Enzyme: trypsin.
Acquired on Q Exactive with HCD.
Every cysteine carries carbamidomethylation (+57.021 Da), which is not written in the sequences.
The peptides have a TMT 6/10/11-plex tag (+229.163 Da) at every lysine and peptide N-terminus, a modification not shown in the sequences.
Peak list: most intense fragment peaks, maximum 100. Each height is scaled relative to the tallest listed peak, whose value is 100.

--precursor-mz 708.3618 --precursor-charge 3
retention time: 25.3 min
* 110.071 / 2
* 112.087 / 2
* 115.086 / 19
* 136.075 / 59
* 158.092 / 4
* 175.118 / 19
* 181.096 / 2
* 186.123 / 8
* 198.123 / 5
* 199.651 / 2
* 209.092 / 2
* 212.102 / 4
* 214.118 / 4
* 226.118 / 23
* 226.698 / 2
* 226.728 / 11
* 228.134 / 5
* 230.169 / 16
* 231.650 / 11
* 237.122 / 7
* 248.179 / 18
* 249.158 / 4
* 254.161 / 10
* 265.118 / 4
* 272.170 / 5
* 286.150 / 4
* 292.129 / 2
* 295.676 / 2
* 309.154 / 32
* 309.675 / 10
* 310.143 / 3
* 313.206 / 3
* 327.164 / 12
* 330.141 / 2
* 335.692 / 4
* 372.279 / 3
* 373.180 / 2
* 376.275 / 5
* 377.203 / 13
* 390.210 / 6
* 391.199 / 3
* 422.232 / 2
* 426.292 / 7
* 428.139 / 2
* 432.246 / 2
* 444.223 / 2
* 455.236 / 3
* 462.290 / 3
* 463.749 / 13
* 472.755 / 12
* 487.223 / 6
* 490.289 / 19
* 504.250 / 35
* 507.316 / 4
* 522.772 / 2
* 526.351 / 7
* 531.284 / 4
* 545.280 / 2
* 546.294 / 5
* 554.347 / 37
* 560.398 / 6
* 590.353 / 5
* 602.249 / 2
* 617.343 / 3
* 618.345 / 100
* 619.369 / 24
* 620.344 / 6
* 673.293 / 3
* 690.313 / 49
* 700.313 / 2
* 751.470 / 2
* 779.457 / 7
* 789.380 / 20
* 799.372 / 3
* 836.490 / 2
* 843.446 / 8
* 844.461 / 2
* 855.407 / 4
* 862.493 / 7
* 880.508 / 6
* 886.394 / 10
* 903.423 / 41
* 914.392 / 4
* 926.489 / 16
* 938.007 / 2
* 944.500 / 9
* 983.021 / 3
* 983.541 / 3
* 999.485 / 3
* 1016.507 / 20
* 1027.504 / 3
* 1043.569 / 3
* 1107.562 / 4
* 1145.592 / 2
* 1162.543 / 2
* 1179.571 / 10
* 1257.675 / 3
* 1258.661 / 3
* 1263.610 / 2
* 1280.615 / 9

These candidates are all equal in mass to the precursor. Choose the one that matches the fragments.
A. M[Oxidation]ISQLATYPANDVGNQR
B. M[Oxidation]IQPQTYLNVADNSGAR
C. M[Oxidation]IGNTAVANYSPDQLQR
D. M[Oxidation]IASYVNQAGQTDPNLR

The peptide is M[Oxidation]IQPQTYLNVADNSGAR (B).

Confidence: 99%
Interpreted peaks: 112.087: imm. R-NH3, 136.075: imm. Y, 158.092: y1-NH3, 175.118: y1, 186.123: int(NV-CO), 198.123: int(QP-CO), 214.118: int(NV), 226.118: int(QP), 228.134: int(LN), 230.169: cleaved tag, 237.122: int(TY-CO), 265.118: int(TY), 286.150: y3-NH3, 309.154: int(PQT-H2O), 310.143: y6(2+), 327.164: int(PQT), 330.141: int(NSGA), 373.180: y4-NH3, 377.203: b1, 390.210: y4, 391.199: int(YLN), 426.292: b2-CH4SO, 462.290: a2, 487.223: y5-NH3, 490.289: b2, 504.250: y5, 554.347: b3-CH4SO, 590.353: a3, 602.249: y6-NH3, 618.345: b3, 673.293: y7-NH3, 690.313: y7, 779.457: b5-CH4SO, 789.380: y8, 880.508: b6-CH4SO, 886.394: y9-NH3, 903.423: y9, 926.489: b6-H2O, 944.500: b6, 999.485: y10-NH3, 1016.507: y10, 1043.569: b7-CH4SO, 1107.562: b7, 1162.543: y11-NH3, 1179.571: y11, 1280.615: y12